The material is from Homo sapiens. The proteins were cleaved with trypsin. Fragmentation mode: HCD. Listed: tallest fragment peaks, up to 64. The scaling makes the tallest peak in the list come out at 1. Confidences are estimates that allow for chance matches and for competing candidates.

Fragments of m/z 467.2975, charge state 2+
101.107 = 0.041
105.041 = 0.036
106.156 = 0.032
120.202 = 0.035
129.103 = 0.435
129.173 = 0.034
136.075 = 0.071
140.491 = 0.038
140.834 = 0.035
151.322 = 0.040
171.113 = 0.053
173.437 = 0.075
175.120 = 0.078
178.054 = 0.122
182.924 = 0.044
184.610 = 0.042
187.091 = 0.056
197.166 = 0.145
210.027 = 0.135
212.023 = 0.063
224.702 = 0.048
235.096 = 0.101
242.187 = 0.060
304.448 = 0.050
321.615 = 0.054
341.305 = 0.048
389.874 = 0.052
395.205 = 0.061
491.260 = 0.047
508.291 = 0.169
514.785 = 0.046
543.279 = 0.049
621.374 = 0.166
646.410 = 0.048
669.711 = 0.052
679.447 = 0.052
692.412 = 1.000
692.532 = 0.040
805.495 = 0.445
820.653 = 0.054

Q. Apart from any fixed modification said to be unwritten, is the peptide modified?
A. No modifications to list.

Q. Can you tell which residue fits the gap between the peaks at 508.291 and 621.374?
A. The distance between the peaks is 113.083, which fits the residue mass of leucine or isoleucine (L/I), 113.084.

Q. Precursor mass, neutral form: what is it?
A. The calculation (m/z − 1.00728) × 2 returns 932.580 Da.

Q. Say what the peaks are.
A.
| m/z | ion |
|---|---|
| 101.107 | a1 |
| 136.075 | immonium Y |
| 171.113 | internal LG |
| 175.120 | y1 |
| 242.187 | b2 |
| 395.205 | y3 |
| 491.260 | y4-17 |
| 508.291 | y4 |
| 621.374 | y5 |
| 692.412 | y6 |
| 805.495 | y7 |

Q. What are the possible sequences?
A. KIAILGYR
Posterior probability: 0.99

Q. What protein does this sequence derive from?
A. GTP-binding protein Rheb (RHEB, Q15382), residues 8 to 15.

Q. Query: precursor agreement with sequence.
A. Computed m/z 467.2976, giving -0.3 ppm error.